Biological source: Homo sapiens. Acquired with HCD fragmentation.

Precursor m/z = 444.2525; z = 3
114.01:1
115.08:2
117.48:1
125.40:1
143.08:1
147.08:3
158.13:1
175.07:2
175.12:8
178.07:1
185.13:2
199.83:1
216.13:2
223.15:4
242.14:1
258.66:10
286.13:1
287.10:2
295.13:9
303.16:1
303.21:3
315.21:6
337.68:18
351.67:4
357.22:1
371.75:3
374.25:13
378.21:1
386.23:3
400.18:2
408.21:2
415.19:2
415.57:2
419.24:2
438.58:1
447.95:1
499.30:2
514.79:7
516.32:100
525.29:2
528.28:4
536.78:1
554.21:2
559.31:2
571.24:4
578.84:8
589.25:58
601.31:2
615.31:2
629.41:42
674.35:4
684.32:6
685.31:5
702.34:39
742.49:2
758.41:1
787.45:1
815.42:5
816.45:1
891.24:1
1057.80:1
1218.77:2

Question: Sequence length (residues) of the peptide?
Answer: 13 amino acid residues.

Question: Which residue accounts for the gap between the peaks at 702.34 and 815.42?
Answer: It works out to 113.08, which fits leucine or isoleucine (L/I) (residue mass 113.08).

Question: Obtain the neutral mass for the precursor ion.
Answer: The expression (m/z − 1.00728) × 3 evaluates to 1329.736 Da.

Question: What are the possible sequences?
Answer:
- SSKGNDIIAAAKR (high, 99%)

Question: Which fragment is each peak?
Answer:
ion	m/z
b(3)-H2O^2	143.08
a(2)	147.08
b(2)	175.07
y(1)	175.12
int(IA)	185.13
int(SK)	216.13
y(4)^2	223.15
y(5)^2	258.66
b(6)-H2O^2	286.13
b(6)^2	295.13
b(3)	303.16
y(2)	303.21
y(6)^2	315.21
b(7)^2	351.67
y(7)^2	371.75
y(3)	374.25
y(11)^3	386.23
int(GNDI)	400.18
b(8)^2	408.21
parent-NH3^3	438.58
y(5)-NH3	499.30
y(10)^2	514.79
y(5)	516.32
b(6)-H2O	571.24
y(11)^2	578.84
b(6)	589.25
y(6)	629.41
a(7)	674.35
b(7)-H2O	684.32
b(7)-NH3	685.31
b(7)	702.34
y(7)	742.49
b(8)	815.42